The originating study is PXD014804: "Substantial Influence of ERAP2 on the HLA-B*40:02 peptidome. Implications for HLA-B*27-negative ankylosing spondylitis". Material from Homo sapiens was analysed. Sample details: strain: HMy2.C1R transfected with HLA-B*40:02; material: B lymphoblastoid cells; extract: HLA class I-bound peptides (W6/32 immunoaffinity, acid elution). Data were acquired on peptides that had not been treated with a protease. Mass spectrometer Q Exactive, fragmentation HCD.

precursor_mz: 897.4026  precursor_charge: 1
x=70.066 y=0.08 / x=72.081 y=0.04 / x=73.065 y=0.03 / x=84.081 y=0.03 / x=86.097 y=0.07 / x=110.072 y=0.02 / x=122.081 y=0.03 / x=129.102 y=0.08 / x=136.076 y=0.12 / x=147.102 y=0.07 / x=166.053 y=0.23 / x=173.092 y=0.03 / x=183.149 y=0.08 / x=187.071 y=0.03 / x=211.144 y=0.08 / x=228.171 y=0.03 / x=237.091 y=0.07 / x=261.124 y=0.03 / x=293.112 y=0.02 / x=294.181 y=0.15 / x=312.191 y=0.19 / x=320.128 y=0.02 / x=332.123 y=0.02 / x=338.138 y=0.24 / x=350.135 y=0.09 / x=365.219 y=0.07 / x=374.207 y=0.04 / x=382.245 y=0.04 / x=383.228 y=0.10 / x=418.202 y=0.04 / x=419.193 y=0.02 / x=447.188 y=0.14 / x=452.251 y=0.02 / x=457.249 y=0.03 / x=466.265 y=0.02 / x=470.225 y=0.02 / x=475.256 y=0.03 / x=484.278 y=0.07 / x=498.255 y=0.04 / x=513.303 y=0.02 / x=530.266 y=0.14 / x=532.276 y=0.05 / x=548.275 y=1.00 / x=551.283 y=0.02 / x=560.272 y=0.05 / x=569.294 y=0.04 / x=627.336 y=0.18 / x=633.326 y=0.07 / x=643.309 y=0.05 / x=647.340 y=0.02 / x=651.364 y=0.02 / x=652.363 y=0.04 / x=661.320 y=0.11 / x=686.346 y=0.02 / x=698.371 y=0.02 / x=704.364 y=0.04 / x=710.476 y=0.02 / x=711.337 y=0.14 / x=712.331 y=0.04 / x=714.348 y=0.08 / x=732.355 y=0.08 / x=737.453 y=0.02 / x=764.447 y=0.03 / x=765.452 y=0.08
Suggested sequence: GEYPLTAM[Oxidation] (confidence 99%)
PTMs: oxidation on M8
Formula: C39H60N8O14S
Calculated monoisotopic mass: 896.3950 Da
Precursor neutral mass: 896.395 Da
Residues the ladder does not order: G1-E2
Peaks accounted for:
x=70.066 y=0.08 "immonium P" / x=72.081 y=0.04 "none" / x=73.065 y=0.03 "none" / x=84.081 y=0.03 "none" / x=86.097 y=0.07 "immonium L/I" / x=110.072 y=0.02 "none" / x=122.081 y=0.03 "none" / x=129.102 y=0.08 "none" / x=136.076 y=0.12 "immonium Y" / x=147.102 y=0.07 "none" / x=166.053 y=0.23 "y1+" / x=173.092 y=0.03 "y2-CH4SO+" / x=183.149 y=0.08 "int(PL-CO)" / x=187.071 y=0.03 "b2+" / x=211.144 y=0.08 "int(PL)" / x=228.171 y=0.03 "none" / x=237.091 y=0.07 "y2+" / x=261.124 y=0.03 "int(YP)" / x=293.112 y=0.02 "int(EY)" / x=294.181 y=0.15 "int(PLT-H2O)" / x=312.191 y=0.19 "int(PLT)" / x=320.128 y=0.02 "y3-H2O+" / x=332.123 y=0.02 "none" / x=338.138 y=0.24 "y3+" / x=350.135 y=0.09 "b3+" / x=365.219 y=0.07 "none" / x=374.207 y=0.04 "int(YPL)" / x=382.245 y=0.04 "none" / x=383.228 y=0.10 "int(PLTA)" / x=418.202 y=0.04 "none" / x=419.193 y=0.02 "a4+" / x=447.188 y=0.14 "b4+" / x=452.251 y=0.02 "none" / x=457.249 y=0.03 "none" / x=466.265 y=0.02 "none" / x=470.225 y=0.02 "none" / x=475.256 y=0.03 "int(YPLT)" / x=484.278 y=0.07 "y5-CH4SO+" / x=498.255 y=0.04 "none" / x=513.303 y=0.02 "none" / x=530.266 y=0.14 "y5-H2O+" / x=532.276 y=0.05 "a5+" / x=548.275 y=1.00 "y5+" / x=551.283 y=0.02 "none" / x=560.272 y=0.05 "b5+" / x=569.294 y=0.04 "none" / x=627.336 y=0.18 "none" / x=633.326 y=0.07 "a6+" / x=643.309 y=0.05 "b6-H2O+" / x=647.340 y=0.02 "y6-CH4SO+" / x=651.364 y=0.02 "none" / x=652.363 y=0.04 "none" / x=661.320 y=0.11 "b6+" / x=686.346 y=0.02 "none" / x=698.371 y=0.02 "none" / x=704.364 y=0.04 "a7+" / x=710.476 y=0.02 "none" / x=711.337 y=0.14 "y6+" / x=712.331 y=0.04 "none" / x=714.348 y=0.08 "b7-H2O+" / x=732.355 y=0.08 "b7+" / x=737.453 y=0.02 "none" / x=764.447 y=0.03 "none" / x=765.452 y=0.08 "none"